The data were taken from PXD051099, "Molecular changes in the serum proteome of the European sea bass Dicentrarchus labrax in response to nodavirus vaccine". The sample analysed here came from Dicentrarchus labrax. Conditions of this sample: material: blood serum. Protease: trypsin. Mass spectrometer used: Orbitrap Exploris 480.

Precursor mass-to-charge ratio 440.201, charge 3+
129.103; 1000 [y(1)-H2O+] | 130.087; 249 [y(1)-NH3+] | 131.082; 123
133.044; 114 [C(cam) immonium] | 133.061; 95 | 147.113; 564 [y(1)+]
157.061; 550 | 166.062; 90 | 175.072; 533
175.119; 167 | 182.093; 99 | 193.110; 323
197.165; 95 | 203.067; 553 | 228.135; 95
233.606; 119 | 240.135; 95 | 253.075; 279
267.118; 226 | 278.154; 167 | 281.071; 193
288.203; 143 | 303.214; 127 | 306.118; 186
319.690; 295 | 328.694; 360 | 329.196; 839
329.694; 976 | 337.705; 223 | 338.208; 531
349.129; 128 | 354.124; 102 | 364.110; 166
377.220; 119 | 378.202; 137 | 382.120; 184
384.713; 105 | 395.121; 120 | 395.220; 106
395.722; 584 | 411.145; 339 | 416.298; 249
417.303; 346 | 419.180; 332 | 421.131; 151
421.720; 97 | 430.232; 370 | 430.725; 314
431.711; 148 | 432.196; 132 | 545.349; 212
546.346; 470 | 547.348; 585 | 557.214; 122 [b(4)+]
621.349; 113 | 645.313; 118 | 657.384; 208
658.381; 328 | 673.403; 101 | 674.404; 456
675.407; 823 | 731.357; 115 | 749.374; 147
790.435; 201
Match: [-17.0265]-QEC[+57.0215]REPC[+57.0215]KTK
Estimated confidence: low
Alternative assignments: none in contention
Observed mass: 1317.581 Da